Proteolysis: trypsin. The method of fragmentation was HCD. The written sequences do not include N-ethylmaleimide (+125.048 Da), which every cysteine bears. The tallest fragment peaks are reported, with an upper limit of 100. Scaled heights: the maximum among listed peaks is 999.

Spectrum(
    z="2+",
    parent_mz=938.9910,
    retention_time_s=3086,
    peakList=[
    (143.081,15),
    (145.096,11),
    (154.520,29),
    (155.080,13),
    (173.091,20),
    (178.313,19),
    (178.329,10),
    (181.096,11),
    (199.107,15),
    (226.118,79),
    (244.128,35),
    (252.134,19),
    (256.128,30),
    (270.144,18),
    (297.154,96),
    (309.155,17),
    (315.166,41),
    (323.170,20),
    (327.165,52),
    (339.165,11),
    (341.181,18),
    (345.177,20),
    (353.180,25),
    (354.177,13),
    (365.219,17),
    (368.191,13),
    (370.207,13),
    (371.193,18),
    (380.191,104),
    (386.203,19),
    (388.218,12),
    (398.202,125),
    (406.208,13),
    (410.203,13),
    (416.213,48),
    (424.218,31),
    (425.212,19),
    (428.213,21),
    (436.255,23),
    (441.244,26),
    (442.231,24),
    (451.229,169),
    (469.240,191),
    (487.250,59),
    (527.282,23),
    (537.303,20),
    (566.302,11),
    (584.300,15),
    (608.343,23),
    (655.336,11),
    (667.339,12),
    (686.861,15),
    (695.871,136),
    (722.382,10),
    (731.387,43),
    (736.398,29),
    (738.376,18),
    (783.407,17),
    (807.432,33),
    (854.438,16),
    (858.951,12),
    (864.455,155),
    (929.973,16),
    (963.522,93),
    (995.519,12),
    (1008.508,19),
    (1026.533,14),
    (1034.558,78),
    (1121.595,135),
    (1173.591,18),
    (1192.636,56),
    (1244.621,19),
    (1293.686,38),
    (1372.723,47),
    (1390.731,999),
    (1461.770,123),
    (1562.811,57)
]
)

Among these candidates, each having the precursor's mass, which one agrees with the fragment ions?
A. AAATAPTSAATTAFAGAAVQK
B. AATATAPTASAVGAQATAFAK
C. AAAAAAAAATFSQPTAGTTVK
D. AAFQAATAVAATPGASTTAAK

Answer: B
Matched b and y ions per candidate: 7 for A, 23 for B, 1 for C and 1 for D.

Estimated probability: 99%
What each peak is: 143.081 -> b2; 145.096 -> internal AT-28; 155.080 -> internal AT-18; 173.091 -> internal AT; 181.096 -> internal PT-18; 199.107 -> internal PT; 226.118 -> b3-18; 244.128 -> b3; 252.134 -> internal TAP-18; 270.144 -> internal TAP; 297.154 -> b4-18; 315.166 -> b4; 341.181 -> internal ATAP; 345.177 -> internal ATAT; 365.219 -> y3; 371.193 -> internal TAPT; 388.218 -> a5; 398.202 -> b5-18; 416.213 -> b5; 428.213 -> internal PTASA; 436.255 -> y4; 469.240 -> b6-18; 487.250 -> b6; 527.282 -> internal PTASAV; 537.303 -> y5; 584.300 -> b7; 608.343 -> y6; 667.339 -> b8-18; 686.861 -> y15-18^2; 695.871 -> y15^2; 722.382 -> y16-18^2; 731.387 -> y16^2; 736.398 -> y7; 738.376 -> b9-18; 807.432 -> y8; 858.951 -> y19-18^2; 864.455 -> y9; 963.522 -> y10; 995.519 -> b12-18; 1034.558 -> y11; 1121.595 -> y12; 1192.636 -> y13; 1293.686 -> y14; 1372.723 -> y15-18; 1390.731 -> y15; 1461.770 -> y16; 1562.811 -> y17